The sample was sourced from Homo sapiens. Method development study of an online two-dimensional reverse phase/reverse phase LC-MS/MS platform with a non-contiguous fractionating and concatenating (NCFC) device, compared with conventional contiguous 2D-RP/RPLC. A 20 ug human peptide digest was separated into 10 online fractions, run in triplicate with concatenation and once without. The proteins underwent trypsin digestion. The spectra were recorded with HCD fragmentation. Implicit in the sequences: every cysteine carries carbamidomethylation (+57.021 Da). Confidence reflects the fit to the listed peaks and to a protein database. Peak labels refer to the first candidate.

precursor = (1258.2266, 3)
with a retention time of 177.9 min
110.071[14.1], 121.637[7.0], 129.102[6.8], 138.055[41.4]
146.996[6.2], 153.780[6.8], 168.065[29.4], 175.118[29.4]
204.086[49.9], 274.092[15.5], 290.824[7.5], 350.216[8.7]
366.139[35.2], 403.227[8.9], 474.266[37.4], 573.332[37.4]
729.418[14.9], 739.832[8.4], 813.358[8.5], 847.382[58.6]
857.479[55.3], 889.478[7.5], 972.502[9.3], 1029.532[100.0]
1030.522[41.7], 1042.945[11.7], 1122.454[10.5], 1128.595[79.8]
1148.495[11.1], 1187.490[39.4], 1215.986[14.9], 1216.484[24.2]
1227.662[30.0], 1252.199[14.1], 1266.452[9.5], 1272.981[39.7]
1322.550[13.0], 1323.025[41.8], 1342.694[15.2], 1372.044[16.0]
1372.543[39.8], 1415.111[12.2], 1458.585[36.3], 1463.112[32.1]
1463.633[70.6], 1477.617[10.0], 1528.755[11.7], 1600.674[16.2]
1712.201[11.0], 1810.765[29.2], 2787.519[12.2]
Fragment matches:
175.118: y1
403.227: y3
474.266: y4
573.332: y5
729.418: y7
857.479: y9
972.502: y10
1029.532: y11
1128.595: y12
1227.662: y13
1342.694: y14
1528.755: y16
1463.112: y29^2
350.216: b3
847.382: b7
1122.454: b20^2
1272.981: b23^2
1322.550: b24^2
1372.044: b25^2
1477.617: b28-18^2
1252.199: prec-17^3
110.071: imm. H
1372.543: b25^2+i
Interpretation: LVHDMNHPPSGEYFGQCGGCGEDVVGDGAGVVALDR with an M+1 precursor (confidence 0.70); else LVHDMNHPPSGEYFGQ[Deamidated]CGGCGEDVVGDGAGVVALDR (confidence 0.20)
Species: Homo sapiens
Neutral mass: 3771.658 Da (M+1 peak)